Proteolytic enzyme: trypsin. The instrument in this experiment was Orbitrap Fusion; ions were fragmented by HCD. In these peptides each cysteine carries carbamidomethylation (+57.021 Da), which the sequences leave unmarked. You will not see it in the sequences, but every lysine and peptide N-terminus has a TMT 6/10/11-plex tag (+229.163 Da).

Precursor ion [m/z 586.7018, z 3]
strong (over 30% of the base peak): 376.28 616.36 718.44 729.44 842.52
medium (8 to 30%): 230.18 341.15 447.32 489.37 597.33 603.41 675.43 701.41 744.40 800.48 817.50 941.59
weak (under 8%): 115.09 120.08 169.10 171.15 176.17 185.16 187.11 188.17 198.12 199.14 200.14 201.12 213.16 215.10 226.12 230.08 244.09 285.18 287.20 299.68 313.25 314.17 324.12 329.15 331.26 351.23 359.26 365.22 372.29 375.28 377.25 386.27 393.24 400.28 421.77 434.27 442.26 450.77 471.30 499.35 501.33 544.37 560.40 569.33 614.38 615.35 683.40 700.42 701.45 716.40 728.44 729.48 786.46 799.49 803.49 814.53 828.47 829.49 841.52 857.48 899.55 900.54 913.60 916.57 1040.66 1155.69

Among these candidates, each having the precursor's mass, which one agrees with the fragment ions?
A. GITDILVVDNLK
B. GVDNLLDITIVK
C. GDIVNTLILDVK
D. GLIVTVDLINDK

GITDILVVDNLK, labeled A. Matching the b and y ions to the spectrum gives 14 for A, 2 for B, 2 for C and 4 for D.

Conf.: confident, 99%
Fragment annotation: 376.28: y1+, 489.37: y2+, 603.41: y3+, 718.44: y4+, 817.50: y5+, 916.57: y6+, 287.20: b1+, 400.28: b2+, 501.33: b3+, 616.36: b4+, 729.44: b5+, 842.52: b6+, 941.59: b7+, 1040.66: b8+, 1155.69: b9+, 359.26: y1-NH3+, 700.42: y4-H2O+, 701.41: y4-NH3+, 799.49: y5-H2O+, 800.48: y5-NH3+, 899.55: y6-NH3+, 372.29: a2+, 701.45: a5+, 814.53: a6+, 913.60: a7+, 171.15: internal VV-CO, 185.16: internal LV-CO, 187.11: internal VD-CO, 199.14: internal VV, 213.16: internal LV, 215.10: internal VD, 230.08: internal DN, 314.17: internal VVD, 329.15: internal VDN, 900.54: y6-NH3+ 13C